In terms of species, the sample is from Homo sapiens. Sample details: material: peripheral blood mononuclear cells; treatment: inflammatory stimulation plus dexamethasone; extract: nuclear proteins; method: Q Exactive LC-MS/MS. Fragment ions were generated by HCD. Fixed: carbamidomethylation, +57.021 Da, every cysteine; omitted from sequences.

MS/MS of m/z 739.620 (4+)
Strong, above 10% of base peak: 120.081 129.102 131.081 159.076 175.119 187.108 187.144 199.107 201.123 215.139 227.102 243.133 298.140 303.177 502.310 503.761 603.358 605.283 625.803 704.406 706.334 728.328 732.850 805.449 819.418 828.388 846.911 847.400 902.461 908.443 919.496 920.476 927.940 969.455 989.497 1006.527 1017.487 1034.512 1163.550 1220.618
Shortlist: {"[+43.0058]-PVPVYAFSIKGPSYGEDVSNTTTAQKR": "90%"}
Modified residues: carbamylation on the N-terminus | Molecular formula: C131H203N35O43 | Monoisotopic mass: 2954.4774 Da | Bond coverage: 8 of 26 | Protein: Protein PML (PML, P29590) | Residues: 451-477
Peaks accounted for:
175.119	y1
502.310	y4
603.358	y5
704.406	y6
805.449	y7
919.496	y8
1006.527	y9
503.761	y9^2
1220.618	y11
902.461	y8-17
989.497	y9-17
120.081	immonium F